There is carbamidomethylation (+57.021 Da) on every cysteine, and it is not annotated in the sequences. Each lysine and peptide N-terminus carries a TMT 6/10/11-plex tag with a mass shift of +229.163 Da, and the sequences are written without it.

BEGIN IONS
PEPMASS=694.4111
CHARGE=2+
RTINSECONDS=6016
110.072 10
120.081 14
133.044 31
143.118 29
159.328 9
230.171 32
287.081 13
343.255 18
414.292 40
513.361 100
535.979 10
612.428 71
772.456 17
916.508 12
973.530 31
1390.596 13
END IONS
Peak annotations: 343.26 b1 +I, 414.29 b2 +A, 513.36 b3 +V, 612.43 b4 +V, 772.46 b5 +C, 916.51 b7 +GS, 973.53 b8 +G, 133.04 immonium C(cam), 230.17 tag ion
ID: IAVVCGSGLGLL
How sure: 0.99
Molecular formula: C59[13C]4H111N14[15N]O17S | Error: -2.2 ppm | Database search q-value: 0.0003 | Protein: Purine nucleoside phosphorylase (pnp4b, Q6P016) | Position in protein: 32-43 | Termini: one end was not made by the enzyme | Residues whose order the peaks leave open: G6-S7, L9-L12

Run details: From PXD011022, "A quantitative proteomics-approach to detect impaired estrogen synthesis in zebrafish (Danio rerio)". The analysed material came from Danio rerio. Conditions of this sample: material: liver; time: 21 days exposure. Enzyme used for proteolysis: trypsin. Instrument | Q Exactive.